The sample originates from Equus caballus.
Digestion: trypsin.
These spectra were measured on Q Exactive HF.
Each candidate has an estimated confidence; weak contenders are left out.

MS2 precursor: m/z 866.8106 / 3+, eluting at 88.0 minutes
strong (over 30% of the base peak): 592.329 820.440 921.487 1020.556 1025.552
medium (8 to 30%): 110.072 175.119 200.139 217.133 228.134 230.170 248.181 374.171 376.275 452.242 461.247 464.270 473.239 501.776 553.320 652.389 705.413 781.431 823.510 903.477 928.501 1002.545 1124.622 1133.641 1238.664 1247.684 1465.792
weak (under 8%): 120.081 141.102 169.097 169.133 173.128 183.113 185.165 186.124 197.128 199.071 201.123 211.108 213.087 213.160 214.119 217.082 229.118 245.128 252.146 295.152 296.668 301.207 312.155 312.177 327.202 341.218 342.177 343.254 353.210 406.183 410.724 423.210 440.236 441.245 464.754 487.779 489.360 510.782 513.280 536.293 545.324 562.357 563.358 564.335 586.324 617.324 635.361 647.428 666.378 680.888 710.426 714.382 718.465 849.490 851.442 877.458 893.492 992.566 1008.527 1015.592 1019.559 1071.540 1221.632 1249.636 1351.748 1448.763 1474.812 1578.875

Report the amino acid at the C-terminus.
Arginine (R).

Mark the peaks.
{"y1": 175.12, "y2": 312.18, "y3": 440.24, "y4": 553.32, "y5": 652.39, "y6": 781.43, "y7": 928.50, "y7++": 464.75, "y8": 1025.55, "y8++": 513.28, "y9": 1124.62, "y10": 1238.66, "y11": 1351.75, "y12": 1465.79, "y13": 1578.88, "b1": 301.21, "b2": 464.27, "b3": 592.33, "b4": 705.41, "b5": 820.44, "b6": 921.49, "b7": 1020.56, "b8": 1133.64, "b9": 1247.68, "b11": 1474.81, "y2-NH3": 295.15, "y3-NH3": 423.21, "y4-NH3": 536.29, "y5-NH3": 635.36, "y8-NH3": 1008.53, "y10-NH3": 1221.63, "y12-NH3": 1448.76, "b6-H2O": 903.48, "b7-H2O": 1002.55, "a3": 564.34, "a6": 893.49, "a7": 992.57, "int. VP-CO": 169.13, "int. TV-CO": 173.13, "int. TV-H2O": 183.11, "int. VI-CO": 185.17, "int. NV-CO": 186.12, "int. VP": 197.13, "int. DT-H2O": 199.07, "int. IN-CO": 200.14, "int. TV": 201.12, "int. VI": 213.16, "int. NV": 214.12, "int. DT": 217.08, "int. PF-CO": 217.13, "int. IN": 228.13, "int. ID": 229.12, "int. PF": 245.13, "int. VIN": 327.20, "int. INL": 341.22, "int. NLN": 342.18, "int. PFE": 374.17, "int. NLNV": 441.25, "int. VPFE": 473.24, "int. PFEVI": 586.32, "int. PFEVIQ": 714.38, "imm(H)": 110.07, "imm(F)": 120.08, "tag ion": 230.17}

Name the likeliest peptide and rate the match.
* [TMT6plex]-AYQIDTVINLNVPFEVIQHR - 0.99

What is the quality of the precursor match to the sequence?
m/z calculated: 866.8129. Resulting error: -2.7 ppm.